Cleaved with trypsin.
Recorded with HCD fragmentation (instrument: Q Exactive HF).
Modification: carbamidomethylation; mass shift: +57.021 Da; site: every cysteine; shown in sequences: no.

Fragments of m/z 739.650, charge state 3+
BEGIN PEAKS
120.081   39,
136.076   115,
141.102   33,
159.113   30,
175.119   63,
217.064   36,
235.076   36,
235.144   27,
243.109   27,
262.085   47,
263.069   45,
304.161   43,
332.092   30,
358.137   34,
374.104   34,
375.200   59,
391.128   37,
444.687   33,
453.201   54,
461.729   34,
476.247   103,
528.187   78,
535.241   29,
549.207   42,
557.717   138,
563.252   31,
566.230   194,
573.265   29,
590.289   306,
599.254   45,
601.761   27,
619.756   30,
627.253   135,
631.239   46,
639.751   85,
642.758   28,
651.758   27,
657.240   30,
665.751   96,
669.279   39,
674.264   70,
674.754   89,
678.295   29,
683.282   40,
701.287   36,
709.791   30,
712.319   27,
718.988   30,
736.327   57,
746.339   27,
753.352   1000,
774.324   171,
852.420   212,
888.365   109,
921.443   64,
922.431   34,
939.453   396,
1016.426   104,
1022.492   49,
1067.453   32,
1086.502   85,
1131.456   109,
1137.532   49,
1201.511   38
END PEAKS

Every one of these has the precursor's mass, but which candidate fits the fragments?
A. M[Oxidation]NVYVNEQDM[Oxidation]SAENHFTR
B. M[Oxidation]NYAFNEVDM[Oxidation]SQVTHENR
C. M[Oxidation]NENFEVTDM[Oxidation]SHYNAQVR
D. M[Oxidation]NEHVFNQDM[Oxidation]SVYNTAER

Option D: M[Oxidation]NEHVFNQDM[Oxidation]SVYNTAER. Counting the matched b and y ions gives 2 for A, 2 for B, 3 for C and 20 for D.

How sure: 99%
Interpreted peaks: 175.119 (y1), 304.161 (y2), 375.200 (y3), 476.247 (y4), 590.289 (y5), 753.352 (y6), 852.420 (y7), 939.453 (y8), 1201.511 (y10), 262.085 (b2), 391.128 (b3), 528.187 (b4), 627.253 (b5), 774.324 (b6), 888.365 (b7), 444.687 (b7++), 1016.426 (b8), 1131.456 (b9), 566.230 (b9++), 639.751 (b10++), 573.265 (y5-NH3), 736.327 (y6-NH3), 921.443 (y8-H2O), 922.431 (y8-NH3), 1022.492 (y9-CH4SO), 374.104 (b3-NH3), 1067.453 (b9-CH4SO), 557.717 (b9-NH3++), 631.239 (b10-NH3++), 674.264 (b11-H2O++), 674.754 (b11-NH3++), 217.064 (internal M[Oxidation]S-H2O), 235.076 (internal M[Oxidation]S), 243.109 (internal NQ), 263.069 (internal DM[Oxidation]), 358.137 (internal NQD), 120.081 (immonium F), 136.076 (immonium Y)